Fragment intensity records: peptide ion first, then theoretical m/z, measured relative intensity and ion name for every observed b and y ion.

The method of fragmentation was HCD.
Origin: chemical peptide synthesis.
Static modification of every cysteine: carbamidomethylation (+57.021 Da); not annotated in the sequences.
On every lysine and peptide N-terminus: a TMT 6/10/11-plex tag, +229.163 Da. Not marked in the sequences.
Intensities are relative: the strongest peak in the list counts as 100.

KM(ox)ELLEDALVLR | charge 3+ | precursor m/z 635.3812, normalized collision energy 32
175.12	71	y_1+
294.22	14	b_1++
387.27	7	y_3+
432.26	29	b_3++
488.80	21	b_4++
545.34	21	b_5++
571.39	100	y_5+
609.86	14	b_6++
667.38	86	b_7++
686.42	21	y_6+
702.89	57	b_8++
759.44	57	b_9++
808.97	21	b_10++
815.46	21	y_7+
928.55	21	y_8+
1041.63	14	y_9+

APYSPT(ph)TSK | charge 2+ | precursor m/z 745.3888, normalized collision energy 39
301.21	100	b_1+
376.28	18	y_1+
398.26	6	b_2+
463.31	17	y_2+
561.32	15	b_3+
564.36	25	y_3+
595.29	1	y_8++
648.36	28	b_4+
842.42	1	y_5+

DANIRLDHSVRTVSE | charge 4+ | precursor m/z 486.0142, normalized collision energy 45
148.06	27	y_1+
235.09	8	y_2+
345.20	20	b_1+
388.88	6	b_8+++
400.23	16	b_5++
416.23	16	b_2+
417.89	5	b_9+++
502.95	8	b_11+++
514.29	100	b_7++
530.28	28	b_3+
536.63	2	b_12+++
582.82	9	b_8++
591.31	5	y_5+
626.34	4	b_9++
643.36	8	b_4+
675.87	6	b_10++
690.38	8	y_6+
777.41	8	y_7+

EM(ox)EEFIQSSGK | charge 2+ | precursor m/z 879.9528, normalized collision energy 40
359.21	97	b_1+
376.28	45	y_1+
433.30	62	y_2+
506.25	9	b_2+
520.33	68	y_3+
607.36	100	y_4+
635.29	7	b_3+
735.42	84	y_5+
764.33	22	b_4+
911.40	22	b_5+
995.57	46	y_7+
1024.49	9	b_6+
1124.61	26	y_8+
1152.54	4	b_7+
1253.66	18	y_9+

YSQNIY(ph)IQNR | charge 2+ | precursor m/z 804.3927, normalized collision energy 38
175.12	100	y_1+
289.16	35	y_2+
393.23	90	b_1+
417.22	27	y_3+
480.27	48	b_2+
530.30	22	y_4+
608.32	42	b_3+
722.37	95	b_4+
773.33	26	y_5+
835.45	68	b_5+
886.42	20	y_6+
1000.46	19	y_7+
1078.48	42	b_6+
1191.56	21	b_7+
1215.55	37	y_9+
1319.62	11	b_8+
1433.67	27	b_9+

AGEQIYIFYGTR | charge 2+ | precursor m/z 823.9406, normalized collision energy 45
175.12	40	y_1+
276.17	5	y_2+
301.21	24	b_1+
333.19	8	y_3+
358.23	17	b_2+
487.27	50	b_3+
496.25	8	y_4+
615.33	100	b_4+
643.32	6	y_5+
728.41	49	b_5+
756.40	4	y_6+
891.48	21	b_6+
919.47	4	y_7+
1004.56	3	b_7+
1032.55	2	y_8+
1160.61	2	y_9+

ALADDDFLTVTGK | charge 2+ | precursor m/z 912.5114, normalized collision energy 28
301.21	38	b_1+
376.28	20	y_1+
414.29	59	b_2+
433.30	42	y_2+
485.33	32	b_3+
534.34	71	y_3+
600.36	88	b_4+
633.41	27	y_4+
715.38	67	b_5+
734.46	50	y_5+
830.41	100	b_6+
847.55	26	y_6+
977.48	32	b_7+
994.61	75	y_7+
1090.56	34	b_8+
1109.64	62	y_8+
1191.61	20	b_9+
1224.67	65	y_9+
1290.68	16	b_10+
1339.69	27	y_10+
1391.73	13	b_11+
1410.73	32	y_11+
1448.75	8	b_12+
1523.82	23	y_12+

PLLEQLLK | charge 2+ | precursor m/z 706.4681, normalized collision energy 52
327.22	13	b_1+
376.28	54	y_1+
440.31	100	b_2+
489.36	23	y_2+
553.39	37	b_3+
602.44	9	y_3+
682.43	36	b_4+
730.50	3	y_4+
810.49	18	b_5+
859.55	3	y_5+
923.58	2	b_6+
972.63	1	y_6+

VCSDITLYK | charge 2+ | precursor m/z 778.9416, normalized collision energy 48
329.24	40	b_1+
376.28	38	y_1+
489.27	18	b_2+
539.34	19	y_2+
576.30	6	b_3+
652.42	7	y_3+
691.33	100	b_4+
753.47	5	y_4+
804.41	12	b_5+
905.46	9	b_6+
1018.54	2	b_7+

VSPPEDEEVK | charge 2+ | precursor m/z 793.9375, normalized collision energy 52
329.24	100	b_1+
376.28	54	y_1+
416.27	39	b_2+
475.34	24	y_2+
513.32	2	b_3+
604.39	8	y_3+
733.43	7	y_4+
848.46	3	y_5+
854.45	3	b_6+
977.50	2	y_6+
1074.55	2	y_7+

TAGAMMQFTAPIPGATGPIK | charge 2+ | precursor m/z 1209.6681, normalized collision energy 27
331.22	5	b_1+
376.28	28	y_1+
402.26	8	b_2+
459.28	3	b_3+
530.31	9	b_4+
586.41	10	y_3+
643.43	22	y_4+
661.35	13	b_5+
744.48	16	y_5+
792.39	15	b_6+
815.52	3	y_6+
872.54	4	y_7+
920.45	24	b_7+
969.59	100	y_8+
1067.52	20	b_8+
1168.57	23	b_9+
1179.73	61	y_10+
1239.61	44	b_10+
1250.77	15	y_11+
1351.81	11	y_12+
1449.74	31	b_12+
1498.88	6	y_13+
1626.94	4	y_14+
1674.85	3	b_15+

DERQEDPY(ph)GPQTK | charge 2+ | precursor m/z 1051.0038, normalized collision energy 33
345.20	4	b_1+
376.28	5	y_1+
477.32	4	y_2+
630.34	2	b_3+
702.43	3	y_4+
758.40	1	b_4+
759.46	4	y_5+
814.39	2	y_11++
878.91	11	y_12++
887.44	4	b_5+
1002.49	100	y_6+
1099.54	46	y_7+
1214.57	2	y_8+

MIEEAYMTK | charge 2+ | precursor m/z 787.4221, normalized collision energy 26
361.21	100	b_1+
376.28	52	y_1+
474.29	68	b_2+
477.32	56	y_2+
603.34	69	b_3+
608.36	56	y_3+
732.38	77	b_4+
771.43	67	y_4+
803.42	72	b_5+
842.46	70	y_5+
966.48	57	b_6+
971.51	56	y_6+
1097.52	38	b_7+
1100.55	66	y_7+
1198.57	22	b_8+
1213.63	65	y_8+